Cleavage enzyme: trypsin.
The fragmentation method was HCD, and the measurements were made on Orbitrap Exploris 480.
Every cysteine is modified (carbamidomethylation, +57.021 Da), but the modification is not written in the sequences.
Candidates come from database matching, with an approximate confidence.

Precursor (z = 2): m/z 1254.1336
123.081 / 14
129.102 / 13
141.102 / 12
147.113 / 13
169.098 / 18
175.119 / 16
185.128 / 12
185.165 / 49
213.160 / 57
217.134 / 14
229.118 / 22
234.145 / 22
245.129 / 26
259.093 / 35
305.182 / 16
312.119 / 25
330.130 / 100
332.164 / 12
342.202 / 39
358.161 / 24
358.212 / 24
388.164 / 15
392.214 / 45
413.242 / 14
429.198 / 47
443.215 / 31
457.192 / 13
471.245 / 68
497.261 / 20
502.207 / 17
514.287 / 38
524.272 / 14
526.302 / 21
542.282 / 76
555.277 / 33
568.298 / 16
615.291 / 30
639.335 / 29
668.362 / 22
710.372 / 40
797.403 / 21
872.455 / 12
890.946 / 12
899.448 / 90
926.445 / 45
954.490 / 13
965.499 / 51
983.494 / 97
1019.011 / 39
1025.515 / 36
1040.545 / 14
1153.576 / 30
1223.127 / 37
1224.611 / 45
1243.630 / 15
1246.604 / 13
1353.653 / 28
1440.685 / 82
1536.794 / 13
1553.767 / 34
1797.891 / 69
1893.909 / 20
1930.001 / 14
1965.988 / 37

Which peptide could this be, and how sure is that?
LVEEAPAPFLSEAQVEQ(deam)LYSASK, probability 0.99

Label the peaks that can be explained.
int(EEA) = 330.130, y18²⁺ = 983.494, y16²⁺ = 899.448, y13 = 1440.685, b5 = 542.282, y16 = 1797.891, b4 = 471.245, b2 = 213.160, a2 = 185.165, int(VEEA) = 429.198, y11 = 1224.611, y4 = 392.214, y8 = 926.445, b7 = 710.372, b3 = 342.202, y19²⁺ = 1019.011, a5 = 514.287, y18 = 1965.988, y9 = 1025.515, int(EE) = 259.093, y14 = 1553.767, y5 = 555.277, y10 = 1153.576, b6 = 639.335, y12 = 1353.653, int(PF) = 245.129, int(EEA-H2O) = 312.119, int(VEE) = 358.161, int(PFL) = 358.212, y6 = 668.362, y2 = 234.145, int(VE) = 229.118, y7 = 797.403, int(PAPFL) = 526.302, int(AP) = 169.098, y3 = 305.182, b5-H2O = 524.272, int(PF-CO) = 217.134, y1 = 147.113, b9 = 954.490, y1-H2O = 129.102, int(AP-CO) = 141.102